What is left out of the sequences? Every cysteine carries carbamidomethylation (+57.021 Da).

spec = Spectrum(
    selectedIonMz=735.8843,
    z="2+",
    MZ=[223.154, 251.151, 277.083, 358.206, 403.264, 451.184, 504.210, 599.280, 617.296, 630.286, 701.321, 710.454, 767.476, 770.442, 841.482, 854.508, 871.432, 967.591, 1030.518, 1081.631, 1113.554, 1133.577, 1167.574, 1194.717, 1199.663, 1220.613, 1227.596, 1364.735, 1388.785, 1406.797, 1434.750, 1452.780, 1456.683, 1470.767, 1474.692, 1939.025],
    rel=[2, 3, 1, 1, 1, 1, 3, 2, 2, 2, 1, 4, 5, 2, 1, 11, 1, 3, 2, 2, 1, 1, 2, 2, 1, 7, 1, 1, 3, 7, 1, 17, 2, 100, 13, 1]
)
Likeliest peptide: HISYEAGILENPK (90%)
Molecular formula: C66H103N17O21 | Calculated mass: 1469.7514 Da | Intensity explained: 11% | Cleavages seen: 7 of 12 | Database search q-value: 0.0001 | Species: Mus musculus | Neutral mass: 1469.754 Da
Assignments:
223.154 a2
251.151 b2
358.206 y3
630.286 b5
701.321 b6
770.442 y7
841.482 y8
871.432 b8
1113.554 b10
1133.577 y10
1220.613 y11
1227.596 b11

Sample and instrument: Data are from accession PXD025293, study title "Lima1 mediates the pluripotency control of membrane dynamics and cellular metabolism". Sampled organism(s): Mus musculus. Experimental condition: treatment: proximity-dependent biotinylation of Lima1 interactors; extract: anti-biotin antibody enrichment of biotinylated peptides. Protease used: trypsin. Mass spectrometer used: timsTOF Pro. Charge deconvolution was applied to those fragments whose charge was readable.